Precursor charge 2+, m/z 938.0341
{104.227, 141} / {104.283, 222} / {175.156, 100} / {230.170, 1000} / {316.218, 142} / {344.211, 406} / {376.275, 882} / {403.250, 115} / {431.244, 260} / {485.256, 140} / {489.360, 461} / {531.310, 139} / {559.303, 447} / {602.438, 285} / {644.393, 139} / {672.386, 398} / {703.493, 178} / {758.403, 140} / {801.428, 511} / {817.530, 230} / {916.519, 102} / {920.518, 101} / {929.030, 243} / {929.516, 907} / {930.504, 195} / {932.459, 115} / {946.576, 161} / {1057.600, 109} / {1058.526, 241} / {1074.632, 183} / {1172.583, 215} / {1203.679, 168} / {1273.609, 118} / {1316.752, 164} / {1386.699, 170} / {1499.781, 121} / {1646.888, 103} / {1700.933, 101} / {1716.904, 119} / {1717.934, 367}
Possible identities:
#1 [+229.1629]-NSQLEQENTLLK[+229.1629] [almost certain]
Modified residues: a TMT 6/10/11-plex tag on the N-terminus and a TMT 6/10/11-plex tag on K12; Calculated mass: 1874.0515 Da; Source protein: TSC22 domain family protein 1 (TSC22D1, Q91012); Location: 984-995; Taxon: Gallus gallus
Labelled peaks:
230.170: tag ion
316.218: a1
344.211: b1
376.275: y1
403.250: a2
431.244: b2
489.360: y2
531.310: a3
559.303: b3
602.438: y3
644.393: a4
672.386: b4
703.493: y4
801.428: b5
817.530: y5
929.030: precursor-H2O++
929.516: precursor-NH3++
946.576: y6
1057.600: y7-NH3
1058.526: b7
1074.632: y7
1172.583: b8
1203.679: y8
1273.609: b9
1316.752: y9
1386.699: b10
1499.781: b11

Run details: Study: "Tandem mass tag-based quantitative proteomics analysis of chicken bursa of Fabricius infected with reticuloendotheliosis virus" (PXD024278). This sample is of Gallus gallus origin. Sample conditions: strain: specific-pathogen-free chicken; material: bursa of Fabricius; fraction: 8. Digestion protease: trypsin. The peptide ions were fragmented by HCD; the mass spectrometer was Q Exactive Plus.